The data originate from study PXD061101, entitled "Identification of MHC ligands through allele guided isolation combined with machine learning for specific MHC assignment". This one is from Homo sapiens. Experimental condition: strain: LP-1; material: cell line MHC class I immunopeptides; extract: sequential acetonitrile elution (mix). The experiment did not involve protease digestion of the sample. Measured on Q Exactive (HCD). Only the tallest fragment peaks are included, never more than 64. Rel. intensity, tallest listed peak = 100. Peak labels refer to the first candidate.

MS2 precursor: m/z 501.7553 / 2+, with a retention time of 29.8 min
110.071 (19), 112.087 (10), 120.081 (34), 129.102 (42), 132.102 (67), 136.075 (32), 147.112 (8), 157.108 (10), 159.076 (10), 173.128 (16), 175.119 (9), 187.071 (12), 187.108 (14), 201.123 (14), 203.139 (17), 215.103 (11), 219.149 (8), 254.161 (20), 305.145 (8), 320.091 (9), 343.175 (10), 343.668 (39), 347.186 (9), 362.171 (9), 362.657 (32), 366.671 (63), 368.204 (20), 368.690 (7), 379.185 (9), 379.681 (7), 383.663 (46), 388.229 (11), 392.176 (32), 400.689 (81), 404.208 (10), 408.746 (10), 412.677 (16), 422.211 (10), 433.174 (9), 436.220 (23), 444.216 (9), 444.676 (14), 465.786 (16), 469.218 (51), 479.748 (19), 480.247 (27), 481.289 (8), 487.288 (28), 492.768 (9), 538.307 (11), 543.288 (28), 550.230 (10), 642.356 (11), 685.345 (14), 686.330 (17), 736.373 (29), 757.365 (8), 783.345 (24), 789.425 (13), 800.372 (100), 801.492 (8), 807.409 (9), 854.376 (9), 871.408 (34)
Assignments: 132.102 is y1 +L; 203.139 is y2 +A; 368.204 is b3 +NPR; 481.289 is b4 +I; 538.307 is b5 +G; 685.345 is b6 +M(+15.99); 343.175 is b6(2+); 800.372 is b7 +D; 400.689 is b7(2+); 871.408 is b8 +A; 436.220 is y8-NH3(2+); 736.373 is b7-CH4SO; 783.345 is b7-NH3; 392.176 is b7-NH3(2+); 807.409 is b8-CH4SO; 854.376 is b8-NH3; 320.091 is int. GM(+15.99)D; 433.174 is int. IGM(+15.99)D; 686.330 is int. PRIGM(+15.99)D; 112.087 is imm. R-NH3
Putative IDs:
- NPRIGM(+15.99)DAL	99%
Modified residues: oxidation on M6
Monoisotopic mass: 1001.4964 Da
Precursor error: -0.4 ppm
Intensity explained: 40%
Backbone bonds with an ion: 6 of 8
Protein: Pre-mRNA-splicing factor ATP-dependent RNA helicase PRP16 (DHX38, Q92620)
Position in protein: 832-840
Precursor neutral mass: 1001.496 Da
Residues the ladder does not order: N1-R3